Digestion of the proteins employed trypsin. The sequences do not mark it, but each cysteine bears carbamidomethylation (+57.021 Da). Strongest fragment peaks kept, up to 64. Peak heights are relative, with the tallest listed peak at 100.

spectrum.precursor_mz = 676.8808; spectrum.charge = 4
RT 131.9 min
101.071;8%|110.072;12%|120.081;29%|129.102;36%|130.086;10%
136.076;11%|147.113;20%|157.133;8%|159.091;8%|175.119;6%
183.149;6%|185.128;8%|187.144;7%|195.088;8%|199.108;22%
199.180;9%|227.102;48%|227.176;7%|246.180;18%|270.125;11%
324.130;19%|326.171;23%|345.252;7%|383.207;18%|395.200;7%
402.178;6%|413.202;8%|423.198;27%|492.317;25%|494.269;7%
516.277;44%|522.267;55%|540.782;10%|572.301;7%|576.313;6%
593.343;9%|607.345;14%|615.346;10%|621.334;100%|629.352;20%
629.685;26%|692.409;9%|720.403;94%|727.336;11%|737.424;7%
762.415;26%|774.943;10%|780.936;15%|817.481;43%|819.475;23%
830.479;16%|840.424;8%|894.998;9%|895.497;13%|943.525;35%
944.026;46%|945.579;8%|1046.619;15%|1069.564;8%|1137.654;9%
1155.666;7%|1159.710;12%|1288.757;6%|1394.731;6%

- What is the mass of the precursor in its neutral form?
  The calculation (m/z − 1.00728) × 4 returns 2703.494 Da.

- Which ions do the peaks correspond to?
  101.071: imm Q
110.072: imm H
120.081: imm F
129.102: y1-H2O
130.086: y1-NH3
147.113: y1
159.091: imm W
195.088: b2
199.108: int(PE-CO)
227.102: int(PE)
246.180: y2
324.130: b3
326.171: int(VPE)
345.252: y3
395.200: a4
402.178: int(SWQ)
413.202: int(PEVS)
423.198: b4
492.317: y4
494.269: a5
522.267: b5
593.343: a6
607.345: y5
621.334: b6
629.352: y16+++
629.685: y16+++ M+1
692.409: a7
720.403: b7
727.336: int(PEVSWQ)
737.424: y12++
780.936: y13++
817.481: y7
819.475: b8
830.479: y14++
894.998: y15++
895.497: y15++ M+1
943.525: y16++
944.026: y16++ M+1
945.579: y8
1046.619: y9
1159.710: y10

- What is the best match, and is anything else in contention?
  1. GHEVVVVVPEVSWQLTKPLN(+0.98)FVVK, confident

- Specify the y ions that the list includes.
  y1, y2, y3, y4, y5, y7, y8, y9, y10, y12, y13, y14, y15 and y16.

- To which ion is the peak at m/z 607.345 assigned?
  The ion y5 gives the peak at m/z 607.345; it corresponds to the last 5 residues (NFVVK), charge 1+.

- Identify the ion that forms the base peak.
  m/z 621.334 is assigned as b6, that is, the first 6 residues (GHEVVV), charge 1+.

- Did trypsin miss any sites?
  No missed cleavages.